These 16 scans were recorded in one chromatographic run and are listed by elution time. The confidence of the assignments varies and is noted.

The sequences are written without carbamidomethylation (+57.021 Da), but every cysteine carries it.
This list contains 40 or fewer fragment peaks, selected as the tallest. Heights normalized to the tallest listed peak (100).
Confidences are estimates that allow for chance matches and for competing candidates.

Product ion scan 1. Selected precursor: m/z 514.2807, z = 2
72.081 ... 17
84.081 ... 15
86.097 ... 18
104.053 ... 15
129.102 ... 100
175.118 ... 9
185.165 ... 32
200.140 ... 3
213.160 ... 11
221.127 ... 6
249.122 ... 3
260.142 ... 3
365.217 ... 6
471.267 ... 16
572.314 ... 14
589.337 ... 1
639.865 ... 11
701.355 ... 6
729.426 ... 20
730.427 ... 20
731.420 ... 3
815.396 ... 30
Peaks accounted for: y1 +R = 175.118, y4 +PQA = 471.267, y5 +T = 572.314, y6 +E = 701.355, y7 +N = 815.396, b2 +VL = 213.160, a2 = 185.165, immonium V = 72.081, immonium L/I = 86.097
Potential peptides:
* VLNETPQAR - 0.99
Source protein: Glycosyl transferase (PP_1786, Q88LZ0)

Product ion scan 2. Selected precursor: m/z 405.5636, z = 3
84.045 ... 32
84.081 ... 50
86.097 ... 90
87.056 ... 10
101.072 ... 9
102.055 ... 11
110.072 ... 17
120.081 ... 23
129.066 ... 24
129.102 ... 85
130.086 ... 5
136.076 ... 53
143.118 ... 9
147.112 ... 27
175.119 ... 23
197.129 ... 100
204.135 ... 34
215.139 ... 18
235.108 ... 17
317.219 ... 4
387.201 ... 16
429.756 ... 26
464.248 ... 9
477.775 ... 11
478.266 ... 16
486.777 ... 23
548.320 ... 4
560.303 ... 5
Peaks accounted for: y1 +K = 147.112, y2 +G = 204.135, y3 +L = 317.219, y5 +NE = 560.303, y8(2+) +GLK = 429.756, y9(2+) +N = 486.777, y1-H2O = 129.102, y1-NH3 = 130.086, y9-H2O(2+) = 477.775, y9-NH3(2+) = 478.266, a1 = 102.055, a2 = 215.139, immonium E-H2O = 84.045, immonium K-NH3 = 84.081, immonium L/I = 86.097, immonium N = 87.056
Potential peptides:
* EINGLKNELGK - 0.99
Source protein: Uncharacterized protein (PP_0641, Q88Q57)

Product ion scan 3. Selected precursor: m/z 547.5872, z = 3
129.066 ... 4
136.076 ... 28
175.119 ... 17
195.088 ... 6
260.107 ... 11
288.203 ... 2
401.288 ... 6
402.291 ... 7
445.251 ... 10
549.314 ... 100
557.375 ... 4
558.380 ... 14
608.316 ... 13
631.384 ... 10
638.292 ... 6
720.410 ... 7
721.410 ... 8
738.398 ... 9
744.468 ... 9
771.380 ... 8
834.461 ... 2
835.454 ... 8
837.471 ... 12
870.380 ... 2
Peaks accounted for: y1 +R = 175.119, y4 +AAQ = 445.251, y5 +Y = 608.316, y6 +Y = 771.380, b8 = 870.380, immonium Y = 136.076
Potential peptides:
* HTLEASCAYYAAQR - 0.90
Source protein: Pyruvate dehydrogenase complex repressor (pdhR, Q88DT5)

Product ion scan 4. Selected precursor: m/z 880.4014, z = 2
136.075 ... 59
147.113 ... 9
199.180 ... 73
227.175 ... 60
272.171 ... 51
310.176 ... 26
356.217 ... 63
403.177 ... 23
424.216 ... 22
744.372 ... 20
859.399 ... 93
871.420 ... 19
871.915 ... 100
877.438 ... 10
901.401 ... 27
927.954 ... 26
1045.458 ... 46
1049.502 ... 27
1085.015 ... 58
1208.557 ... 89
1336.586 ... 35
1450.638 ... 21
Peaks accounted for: y1 +K = 147.113, y2 +Y = 310.176, y3 +N = 424.216, y7 = 901.401, b3 +RMD = 403.177, b6 +EVI = 744.372, b7 +D = 859.399, b9 +GE = 1045.458, b11 +YQ = 1336.586, b12 +N = 1450.638, immonium Y = 136.075
Potential peptides:
* RMDEVIDGEYQNYK - 0.99
Source protein: Pyruvate dehydrogenase E1 component (aceE, Q88QZ5)

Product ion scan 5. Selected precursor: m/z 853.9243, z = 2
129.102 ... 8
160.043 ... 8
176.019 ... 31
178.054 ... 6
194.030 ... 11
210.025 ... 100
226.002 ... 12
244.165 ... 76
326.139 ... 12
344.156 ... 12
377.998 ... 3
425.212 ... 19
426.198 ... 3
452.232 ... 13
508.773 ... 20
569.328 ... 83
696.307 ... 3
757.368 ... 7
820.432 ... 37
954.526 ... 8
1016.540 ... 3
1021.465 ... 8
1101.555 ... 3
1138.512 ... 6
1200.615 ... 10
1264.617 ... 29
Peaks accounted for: y2 +PK = 244.165, y5 +PLD = 569.328, y9 = 954.526, y10 +M(ox) = 1101.555, y11 +Y = 1264.617, b4 = 344.156, b11 = 1138.512, y1-H2O = 129.102, b5-H2O = 425.212, b5-NH3 = 426.198
Potential peptides:
* AGNTVYM(ox)SGQIPLDPK - 0.90
Source protein: Aminoacrylate/iminopropionate hydrolase/deaminase (ridA, Q88C80)

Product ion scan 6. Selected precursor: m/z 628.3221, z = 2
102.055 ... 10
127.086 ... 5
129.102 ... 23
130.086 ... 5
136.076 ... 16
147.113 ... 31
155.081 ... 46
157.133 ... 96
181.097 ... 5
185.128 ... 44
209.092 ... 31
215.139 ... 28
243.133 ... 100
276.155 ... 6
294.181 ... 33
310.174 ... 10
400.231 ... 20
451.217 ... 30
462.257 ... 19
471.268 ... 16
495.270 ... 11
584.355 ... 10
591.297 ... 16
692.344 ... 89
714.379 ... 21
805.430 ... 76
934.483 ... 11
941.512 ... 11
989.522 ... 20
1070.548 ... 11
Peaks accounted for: y1 +K = 147.113, y2 +E = 276.155, y4 +SV = 462.257, y5 +E = 591.297, y6 +T = 692.344, y7 +L = 805.430, b2 +(pyro)-QP = 209.092, b4 +LE = 451.217, y1-H2O = 129.102, y1-NH3 = 130.086, a2 = 181.097, a3 = 294.181, internal LT = 215.139, internal LE = 243.133, immonium E = 102.055
Potential peptides:
* (pyro)-QPLELTESVEK - 0.99
Source protein: Small ribosomal subunit protein uS9 (rpsI, Q88N96)

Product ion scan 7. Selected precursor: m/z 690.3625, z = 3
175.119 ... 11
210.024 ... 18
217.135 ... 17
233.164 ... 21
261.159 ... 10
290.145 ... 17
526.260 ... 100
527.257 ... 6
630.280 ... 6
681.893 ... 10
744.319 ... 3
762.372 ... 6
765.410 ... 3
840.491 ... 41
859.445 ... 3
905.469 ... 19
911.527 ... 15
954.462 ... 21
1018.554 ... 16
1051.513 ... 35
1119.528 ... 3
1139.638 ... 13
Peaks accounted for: y1 +R = 175.119, y2 +D = 290.145, y5 +PQD = 630.280, y6 +N = 744.319, y8 +PI = 954.462, y9 +P = 1051.513, y9(2+) = 526.260, b9 = 905.469, b10 +L = 1018.554, internal LF-CO = 233.164, internal LF = 261.159
Potential peptides:
* SGKLFSDIGLPPINPQDDR - 0.90
Source protein: Ferredoxin--NADP reductase (fpr-I, Q88MD5)

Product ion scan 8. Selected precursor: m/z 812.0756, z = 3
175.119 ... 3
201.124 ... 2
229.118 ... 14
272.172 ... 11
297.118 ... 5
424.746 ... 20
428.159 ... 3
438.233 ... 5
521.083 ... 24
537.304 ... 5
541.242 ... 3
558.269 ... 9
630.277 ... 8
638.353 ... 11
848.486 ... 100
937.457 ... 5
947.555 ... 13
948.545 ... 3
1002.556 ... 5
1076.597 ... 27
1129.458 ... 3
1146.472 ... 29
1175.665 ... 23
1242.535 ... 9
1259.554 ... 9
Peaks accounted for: y3 +QYK = 438.233, y4 +V = 537.304, y5 +T = 638.353, y7 +PL = 848.486, y7(2+) = 424.746, y8 +V = 947.555, y9 +E = 1076.597, y10 +V = 1175.665, b5 = 558.269, b10 = 1146.472, b11 +I = 1259.554, b3-NH3 = 297.118, b4-NH3 = 428.159, b5-NH3 = 541.242, b11-NH3 = 1242.535, internal TV = 201.124, internal VE = 229.118
Potential peptides:
* QGQMLTEDENIVEVPLTVQYK - 0.90
Source protein: Protein HflK (hflK, Q88DD5)

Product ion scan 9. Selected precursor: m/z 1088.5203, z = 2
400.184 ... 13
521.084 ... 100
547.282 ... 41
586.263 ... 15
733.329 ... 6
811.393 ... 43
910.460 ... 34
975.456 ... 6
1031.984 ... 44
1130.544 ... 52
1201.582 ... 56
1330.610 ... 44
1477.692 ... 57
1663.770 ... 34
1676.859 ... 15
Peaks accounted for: y5 = 547.282, y7 +TY = 811.393, y8 +V = 910.460, y10 +GY = 1130.544, y11 +A = 1201.582, y13 +FE = 1477.692, y14 +W = 1663.770, y19(2+) = 1031.984, b9 = 975.456, internal PGSSA = 400.184, internal PGSSAW = 586.263
Potential peptides:
* IPGSSAWFEAGYVTYSNAQK - 0.90
Source protein: NMN amidohydrolase (pncC, Q88ME5)

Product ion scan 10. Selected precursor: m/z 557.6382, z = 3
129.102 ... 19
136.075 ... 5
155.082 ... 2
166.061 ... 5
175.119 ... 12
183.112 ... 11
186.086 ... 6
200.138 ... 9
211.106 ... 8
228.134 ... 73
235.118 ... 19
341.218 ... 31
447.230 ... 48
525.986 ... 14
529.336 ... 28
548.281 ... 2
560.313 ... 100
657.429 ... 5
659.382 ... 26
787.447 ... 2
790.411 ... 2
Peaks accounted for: y1 +R = 175.119, y4 +GQS = 447.230, y5 +I = 560.313, y6 +V = 659.382, y7 +Q = 787.447, b2 +LN = 228.134, b3 +I = 341.218, b2-NH3 = 211.106, a2 = 200.138, internal GQ = 186.086
Potential peptides:
* LNILGQMNQVIGQSR - 0.99
Source protein: Polyribonucleotide nucleotidyltransferase (pnp, Q88DW0)

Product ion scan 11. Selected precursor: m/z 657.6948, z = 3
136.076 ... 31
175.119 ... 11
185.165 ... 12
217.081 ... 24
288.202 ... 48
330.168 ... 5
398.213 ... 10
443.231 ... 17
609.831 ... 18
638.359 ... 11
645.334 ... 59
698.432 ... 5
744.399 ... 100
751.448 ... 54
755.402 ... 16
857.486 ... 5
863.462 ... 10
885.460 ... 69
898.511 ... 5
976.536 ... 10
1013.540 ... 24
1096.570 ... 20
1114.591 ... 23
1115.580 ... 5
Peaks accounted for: y1 +R = 175.119, y2 +I = 288.202, y5 +NQD = 645.334, y6 +V = 744.399, y7 +I = 857.486, b6 = 638.359, b7 +I = 751.448, b8 +F = 898.511, b9 +D = 1013.540, b10 +T = 1114.591, b10-H2O = 1096.570, internal DT = 217.081, internal DTI = 330.168
Potential peptides:
* DGVRPIIFDTIVNQDIR - 0.99
Source protein: Putative phosphoenolpyruvate synthase regulatory protein (PP_2081, Q88L54)

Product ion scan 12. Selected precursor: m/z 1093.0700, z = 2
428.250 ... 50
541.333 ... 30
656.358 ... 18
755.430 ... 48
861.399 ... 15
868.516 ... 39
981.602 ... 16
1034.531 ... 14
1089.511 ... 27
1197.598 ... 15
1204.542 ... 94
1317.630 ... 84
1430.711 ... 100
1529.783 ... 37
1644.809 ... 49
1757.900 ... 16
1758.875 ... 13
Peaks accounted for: y8 = 861.399, y10 +EV = 1089.511, y11 +D = 1204.542, y12 +I = 1317.630, y13 +L = 1430.711, y14 +V = 1529.783, y15 +D = 1644.809, y16 +I = 1757.900, b4 = 428.250, b5 +I = 541.333, b6 +D = 656.358, b7 +V = 755.430, b8 +L = 868.516, b9 +I = 981.602
Potential peptides:
* IGKEIDVLIDEVEEQGSVGR - 0.90
Source protein: Ribosomal protein uS12 methylthiotransferase RimO (rimO, Q88NL0)

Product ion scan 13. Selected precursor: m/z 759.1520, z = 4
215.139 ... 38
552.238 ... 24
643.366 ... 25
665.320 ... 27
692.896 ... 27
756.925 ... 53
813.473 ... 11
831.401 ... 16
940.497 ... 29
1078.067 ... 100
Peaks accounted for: y11(2+) = 643.366, y12(2+) +V = 692.896, y13(2+) +Q = 756.925, y14(2+) +I = 813.473, y19(2+) = 1078.067, y25(3+) = 940.497, b2 +TL = 215.139
Potential peptides:
* TLIEDGHIPDDTTIQVLTQAREDLIAR - 0.60

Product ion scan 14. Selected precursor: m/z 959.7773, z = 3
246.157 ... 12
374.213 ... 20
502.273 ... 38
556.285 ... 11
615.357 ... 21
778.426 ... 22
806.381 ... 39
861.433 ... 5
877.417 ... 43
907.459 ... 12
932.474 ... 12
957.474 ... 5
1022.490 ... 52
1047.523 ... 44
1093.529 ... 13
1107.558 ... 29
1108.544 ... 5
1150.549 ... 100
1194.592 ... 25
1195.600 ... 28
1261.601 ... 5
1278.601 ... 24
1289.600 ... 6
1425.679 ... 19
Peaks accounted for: y2 +AR = 246.157, y3 +Q = 374.213, y4 +Q = 502.273, y5 +L = 615.357, y6 +Y = 778.426, y7 +E = 907.459, y8 +D = 1022.490, y9 +A = 1093.529, y10 +G = 1150.549, y11 +Q = 1278.601, y12 +F = 1425.679, b13 = 1289.600, y11-NH3 = 1261.601
Potential peptides:
* GGATCLSVLTDVDYFQGADEYLQQAR - 0.90
Source protein: Indole-3-glycerol phosphate synthase (trpC, Q88QR6)

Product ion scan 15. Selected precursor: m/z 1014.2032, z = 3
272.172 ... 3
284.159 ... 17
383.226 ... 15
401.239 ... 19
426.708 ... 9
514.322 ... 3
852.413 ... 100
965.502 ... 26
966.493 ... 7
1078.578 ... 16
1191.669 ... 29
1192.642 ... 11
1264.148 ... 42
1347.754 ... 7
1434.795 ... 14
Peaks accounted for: y2 +PR = 272.172, y7 = 852.413, y7(2+) = 426.708, y8 +I = 965.502, y9 +I = 1078.578, y10 +L = 1191.669, y12 +GV = 1347.754, y13 +S = 1434.795, y23(2+) = 1264.148, b4 = 401.239, b5 +L = 514.322, b3-H2O = 284.159, b4-H2O = 383.226
Potential peptides:
* LSTVLPSAQAYFNDVSGVLIIPMSQHPR - 0.60
* LSTVIPSAQAYFNDVSGVLIIPMSQHPR - 0.25
Leucine and isoleucine cannot be told apart here.

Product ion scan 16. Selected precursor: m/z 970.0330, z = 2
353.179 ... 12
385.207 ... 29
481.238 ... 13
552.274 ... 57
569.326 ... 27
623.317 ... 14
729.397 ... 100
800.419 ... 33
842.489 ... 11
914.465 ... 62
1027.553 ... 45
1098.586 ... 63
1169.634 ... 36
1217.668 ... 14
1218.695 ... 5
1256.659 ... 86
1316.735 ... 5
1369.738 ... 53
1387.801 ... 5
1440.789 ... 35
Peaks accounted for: y7 = 842.489, y10 +DFI = 1217.668, y11 +V = 1316.735, b4 = 353.179, b5 +Q = 481.238, b6 +A = 552.274, b7 +A = 623.317, y13-H2O = 1440.789
Potential peptides:
* (pyro)-QAVAQAAVDFILPKLDEK - 0.90
Source protein: Ribose-5-phosphate isomerase A (rpiA, Q88CN0)
Looks chimeric with: DVLGLALSAALNAPIEQSR, charge 2, m/z 969.54; its peaks: b4 = 385.207, b6 = 569.326, y7 = 800.419, y8 = 914.465, y9 = 1027.553, y10 = 1098.586, y12 = 1256.659, y13 = 1369.738

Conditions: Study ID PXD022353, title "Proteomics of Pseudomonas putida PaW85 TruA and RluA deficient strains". Taxon: Pseudomonas putida KT2440. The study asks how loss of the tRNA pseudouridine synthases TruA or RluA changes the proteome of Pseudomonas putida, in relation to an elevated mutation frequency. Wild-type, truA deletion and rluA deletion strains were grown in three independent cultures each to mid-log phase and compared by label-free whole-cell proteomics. The sample: strain: PaW85 (KT2440 isogenic); material: whole cells; genotype: rluA deletion; medium: M9 glucose + casamino acids; time: mid-log phase. Proteolysis: trypsin. Instrument for these spectra: LTQ Orbitrap XL.